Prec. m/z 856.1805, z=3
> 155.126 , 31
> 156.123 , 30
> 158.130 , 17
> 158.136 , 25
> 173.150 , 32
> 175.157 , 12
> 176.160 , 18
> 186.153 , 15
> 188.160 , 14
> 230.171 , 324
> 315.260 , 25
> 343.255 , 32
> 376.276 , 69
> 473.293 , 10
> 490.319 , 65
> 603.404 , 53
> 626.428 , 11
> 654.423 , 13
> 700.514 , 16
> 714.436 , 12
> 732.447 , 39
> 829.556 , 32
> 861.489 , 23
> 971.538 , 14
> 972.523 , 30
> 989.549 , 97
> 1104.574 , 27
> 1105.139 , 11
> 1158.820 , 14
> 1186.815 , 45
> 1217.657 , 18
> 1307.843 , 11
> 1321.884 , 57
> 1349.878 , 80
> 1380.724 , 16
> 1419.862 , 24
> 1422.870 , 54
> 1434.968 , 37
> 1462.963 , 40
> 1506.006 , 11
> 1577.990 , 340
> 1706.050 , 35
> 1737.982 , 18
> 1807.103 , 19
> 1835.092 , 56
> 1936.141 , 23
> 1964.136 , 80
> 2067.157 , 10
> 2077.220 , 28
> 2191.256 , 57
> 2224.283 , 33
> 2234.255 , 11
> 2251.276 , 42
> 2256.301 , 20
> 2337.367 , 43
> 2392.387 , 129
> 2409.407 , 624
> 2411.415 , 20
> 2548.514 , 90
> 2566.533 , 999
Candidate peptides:
1) (+229.16)-IK(+229.16)EK(+229.16)YIDQEELNK(+229.16): very strong
Chemical formula: C105[13C]16H200N22[15N]4O33
Theoretical neutral mass: 2565.5189 Da
Precursor mass error: +0.3 ppm
Cleavages seen: 12 of 12
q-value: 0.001
Measured neutral mass: 2565.520 Da
Peaks accounted for: y1 at 376.276; y2 at 490.319; y3 at 603.404; y4 at 732.447; y5 at 861.489; y6 at 989.549; y7 at 1104.574; y8 at 1217.657; y9 at 1380.724; y10 at 1737.982; y12 at 2224.283; b1 at 343.255; b2 at 700.514; b3 at 829.556; b4 at 1186.815; b5 at 1349.878; b6 at 1462.963; b7 at 1577.990; b8 at 1706.050; b9 at 1835.092; b10 at 1964.136; b11 at 2077.220; b12 at 2191.256; y2-NH3 at 473.293; y4-H2O at 714.436; y6-H2O at 971.538; y6-NH3 at 972.523; a1 at 315.260; a4 at 1158.820; a5 at 1321.884; a6 at 1434.968; a9 at 1807.103; a10 at 1936.141; precursor at 2566.533; whole tag at 230.171

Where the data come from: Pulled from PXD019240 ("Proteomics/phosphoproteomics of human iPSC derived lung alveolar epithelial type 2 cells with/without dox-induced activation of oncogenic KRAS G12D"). The sample material stems from Homo sapiens. Sample details: strain: iPSC line with NKX2-1 GFP and SFTPC tdTomato reporters; material: iPSC-derived alveolar epithelial type 2 cells; genotype: doxycycline-inducible KRAS G12D in AAVS1; extract: whole proteome; tmt mix: doxycycline vs vehicle. The sample was digested using trypsin. The mass spectrometer was Q Exactive HF-X. Peaks come from MaxQuant's processed lists, in which most multiply charged fragments are given as 1+.